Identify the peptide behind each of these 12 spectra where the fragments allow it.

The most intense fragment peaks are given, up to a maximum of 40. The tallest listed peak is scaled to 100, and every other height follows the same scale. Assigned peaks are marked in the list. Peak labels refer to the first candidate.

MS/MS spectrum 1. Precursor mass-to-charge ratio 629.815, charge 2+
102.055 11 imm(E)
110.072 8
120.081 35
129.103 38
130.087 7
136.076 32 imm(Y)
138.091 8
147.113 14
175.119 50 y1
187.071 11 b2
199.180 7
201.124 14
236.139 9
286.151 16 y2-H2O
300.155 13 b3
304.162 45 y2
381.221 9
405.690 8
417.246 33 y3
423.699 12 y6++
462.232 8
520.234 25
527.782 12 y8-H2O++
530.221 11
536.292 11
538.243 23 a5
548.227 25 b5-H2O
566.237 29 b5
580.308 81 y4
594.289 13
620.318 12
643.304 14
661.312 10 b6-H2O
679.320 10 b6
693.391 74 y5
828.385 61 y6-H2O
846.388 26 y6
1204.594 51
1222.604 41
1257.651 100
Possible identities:
1. GELLELYIER, carrying an aluminium ion in place of three protons (+23.958 Da) at an undetermined site (0.90)

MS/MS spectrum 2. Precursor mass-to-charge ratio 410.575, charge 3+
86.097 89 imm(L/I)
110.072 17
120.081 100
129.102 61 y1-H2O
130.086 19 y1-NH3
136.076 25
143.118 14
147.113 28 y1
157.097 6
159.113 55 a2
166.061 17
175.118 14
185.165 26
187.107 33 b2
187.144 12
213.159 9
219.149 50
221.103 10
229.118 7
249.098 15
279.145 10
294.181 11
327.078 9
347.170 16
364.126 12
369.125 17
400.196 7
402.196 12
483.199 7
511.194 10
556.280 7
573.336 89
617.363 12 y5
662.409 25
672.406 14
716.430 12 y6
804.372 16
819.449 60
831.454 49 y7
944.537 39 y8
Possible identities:
1. VSVIDVN[Deamidated]NIKK (0.55)
2. VSVIDVNN[Deamidated]IKK (0.45)
Localization is not certain.

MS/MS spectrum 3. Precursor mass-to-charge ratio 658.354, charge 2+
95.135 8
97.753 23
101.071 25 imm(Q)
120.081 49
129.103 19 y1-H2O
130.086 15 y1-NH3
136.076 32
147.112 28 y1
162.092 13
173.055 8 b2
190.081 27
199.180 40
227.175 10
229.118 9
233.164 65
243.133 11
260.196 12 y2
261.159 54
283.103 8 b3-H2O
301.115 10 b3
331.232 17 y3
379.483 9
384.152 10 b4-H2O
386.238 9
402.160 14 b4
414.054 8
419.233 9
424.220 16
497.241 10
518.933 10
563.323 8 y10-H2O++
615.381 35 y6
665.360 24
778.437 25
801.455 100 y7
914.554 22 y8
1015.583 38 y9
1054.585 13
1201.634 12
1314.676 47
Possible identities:
1. N[Deamidated]GQTLWNGLALK (0.99)

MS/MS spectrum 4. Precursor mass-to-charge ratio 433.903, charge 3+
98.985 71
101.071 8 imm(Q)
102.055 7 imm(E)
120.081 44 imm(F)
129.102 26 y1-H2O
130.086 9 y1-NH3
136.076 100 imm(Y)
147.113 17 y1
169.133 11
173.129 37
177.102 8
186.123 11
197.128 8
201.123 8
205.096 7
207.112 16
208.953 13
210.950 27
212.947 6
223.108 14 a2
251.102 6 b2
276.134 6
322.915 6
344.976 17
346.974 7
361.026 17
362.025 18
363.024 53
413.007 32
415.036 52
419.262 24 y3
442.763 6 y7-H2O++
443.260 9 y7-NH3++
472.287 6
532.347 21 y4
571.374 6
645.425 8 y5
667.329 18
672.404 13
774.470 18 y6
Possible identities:
1. YSFQELIK[Carbamidomethyl]SK (0.75)

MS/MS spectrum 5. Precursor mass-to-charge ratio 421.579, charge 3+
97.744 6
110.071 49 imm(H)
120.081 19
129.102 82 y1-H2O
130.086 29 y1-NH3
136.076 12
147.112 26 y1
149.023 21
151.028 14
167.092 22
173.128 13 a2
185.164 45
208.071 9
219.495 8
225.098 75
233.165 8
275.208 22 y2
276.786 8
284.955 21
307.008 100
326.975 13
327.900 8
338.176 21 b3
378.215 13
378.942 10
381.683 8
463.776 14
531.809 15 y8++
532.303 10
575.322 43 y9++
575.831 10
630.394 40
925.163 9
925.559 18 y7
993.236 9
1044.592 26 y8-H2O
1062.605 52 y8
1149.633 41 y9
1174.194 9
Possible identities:
1. ISHLTE[Carbamidomethyl]HLKK (0.45)
2. ISHLTEH[Carbamidomethyl]LKK (0.30)
Localization is not certain.

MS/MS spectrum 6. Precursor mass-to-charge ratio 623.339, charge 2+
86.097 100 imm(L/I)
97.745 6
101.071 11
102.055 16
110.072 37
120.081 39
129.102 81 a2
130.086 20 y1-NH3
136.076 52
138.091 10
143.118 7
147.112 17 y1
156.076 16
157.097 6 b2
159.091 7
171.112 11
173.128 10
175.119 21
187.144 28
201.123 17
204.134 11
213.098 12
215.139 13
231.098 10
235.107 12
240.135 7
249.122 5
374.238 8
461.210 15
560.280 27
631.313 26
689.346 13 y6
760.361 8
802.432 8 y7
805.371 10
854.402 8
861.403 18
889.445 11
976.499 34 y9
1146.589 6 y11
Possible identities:
1. VGLSSLADE[Carbamidomethyl]GIK (0.25)
2. VGLSSLAD[Carbamidomethyl]EGIK (0.25)
Localization is not certain.

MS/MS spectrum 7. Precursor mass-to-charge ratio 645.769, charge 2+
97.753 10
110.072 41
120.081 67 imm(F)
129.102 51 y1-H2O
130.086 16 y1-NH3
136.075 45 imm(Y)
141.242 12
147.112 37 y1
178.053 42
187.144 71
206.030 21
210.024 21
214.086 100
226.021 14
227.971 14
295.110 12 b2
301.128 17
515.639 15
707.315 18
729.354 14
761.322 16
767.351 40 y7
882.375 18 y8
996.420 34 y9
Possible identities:
1. FM[Oxidation]NDN[Deamidated]GYDAVK (0.75)

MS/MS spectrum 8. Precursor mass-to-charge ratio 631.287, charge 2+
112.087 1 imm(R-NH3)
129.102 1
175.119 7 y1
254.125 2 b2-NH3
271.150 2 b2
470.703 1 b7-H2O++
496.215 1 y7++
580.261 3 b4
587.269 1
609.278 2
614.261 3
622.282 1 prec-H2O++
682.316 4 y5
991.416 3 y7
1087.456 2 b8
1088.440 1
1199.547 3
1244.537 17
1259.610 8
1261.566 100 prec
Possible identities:
1. NRHD[Carbamidomethyl]YNTER (0.25)
2. NRH[Carbamidomethyl]DYNTER (0.15)
Localization is not certain.

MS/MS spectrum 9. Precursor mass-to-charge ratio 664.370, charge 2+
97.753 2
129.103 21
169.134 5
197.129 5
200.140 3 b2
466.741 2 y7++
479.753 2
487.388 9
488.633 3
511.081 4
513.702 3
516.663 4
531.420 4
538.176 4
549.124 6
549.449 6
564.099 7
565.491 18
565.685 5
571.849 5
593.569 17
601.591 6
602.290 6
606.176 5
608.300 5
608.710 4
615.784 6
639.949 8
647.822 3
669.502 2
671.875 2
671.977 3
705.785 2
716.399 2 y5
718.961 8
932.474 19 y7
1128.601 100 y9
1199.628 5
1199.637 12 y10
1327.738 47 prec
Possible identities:
1. KAPVSENE[Carbamidomethyl]LKR (0.25)
2. KAPVSENELK[Carbamidomethyl]R (0.10)
Localization is not certain.

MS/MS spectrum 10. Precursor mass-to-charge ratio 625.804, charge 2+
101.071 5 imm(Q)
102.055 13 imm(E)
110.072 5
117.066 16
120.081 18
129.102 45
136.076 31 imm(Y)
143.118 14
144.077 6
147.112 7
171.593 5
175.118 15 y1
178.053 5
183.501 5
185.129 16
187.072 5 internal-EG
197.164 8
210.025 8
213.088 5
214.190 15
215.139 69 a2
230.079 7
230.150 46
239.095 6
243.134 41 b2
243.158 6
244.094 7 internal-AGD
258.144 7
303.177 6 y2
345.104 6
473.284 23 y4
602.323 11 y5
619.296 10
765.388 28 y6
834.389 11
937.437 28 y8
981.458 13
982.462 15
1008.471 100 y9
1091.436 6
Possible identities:
1. LEAGDYEGLQR (0.99)

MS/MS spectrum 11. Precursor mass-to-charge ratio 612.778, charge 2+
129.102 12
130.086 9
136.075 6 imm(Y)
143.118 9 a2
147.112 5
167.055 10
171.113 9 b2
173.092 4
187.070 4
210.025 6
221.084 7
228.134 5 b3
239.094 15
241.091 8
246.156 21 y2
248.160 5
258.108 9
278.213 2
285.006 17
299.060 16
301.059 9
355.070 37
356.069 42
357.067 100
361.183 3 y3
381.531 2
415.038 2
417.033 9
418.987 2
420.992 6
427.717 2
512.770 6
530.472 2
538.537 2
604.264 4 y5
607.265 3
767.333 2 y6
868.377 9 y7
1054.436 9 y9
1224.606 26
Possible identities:
1. VAGETYNEN[Deamidated]AR (0.98)

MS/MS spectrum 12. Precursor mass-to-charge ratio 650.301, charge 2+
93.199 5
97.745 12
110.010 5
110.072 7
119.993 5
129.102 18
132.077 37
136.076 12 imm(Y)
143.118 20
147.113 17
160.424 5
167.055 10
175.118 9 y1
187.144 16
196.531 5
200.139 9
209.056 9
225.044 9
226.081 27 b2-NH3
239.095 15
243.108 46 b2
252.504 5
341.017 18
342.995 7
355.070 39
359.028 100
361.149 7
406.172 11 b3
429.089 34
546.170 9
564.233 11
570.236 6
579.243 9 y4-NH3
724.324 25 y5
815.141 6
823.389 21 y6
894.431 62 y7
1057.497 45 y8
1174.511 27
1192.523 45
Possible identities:
1. NQYAVQEYER (0.99)

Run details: Derived from Flavobacterium johnsoniae. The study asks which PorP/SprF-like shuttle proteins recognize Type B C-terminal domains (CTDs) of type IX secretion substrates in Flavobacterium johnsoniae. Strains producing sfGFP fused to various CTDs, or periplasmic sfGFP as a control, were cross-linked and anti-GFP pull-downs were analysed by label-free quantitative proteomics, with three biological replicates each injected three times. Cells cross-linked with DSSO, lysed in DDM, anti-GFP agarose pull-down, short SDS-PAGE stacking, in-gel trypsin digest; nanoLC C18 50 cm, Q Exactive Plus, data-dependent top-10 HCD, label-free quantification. The digestion used trypsin. Acquisition instrument: Q Exactive Plus. Charge deconvolution was applied to those fragments whose charge was readable.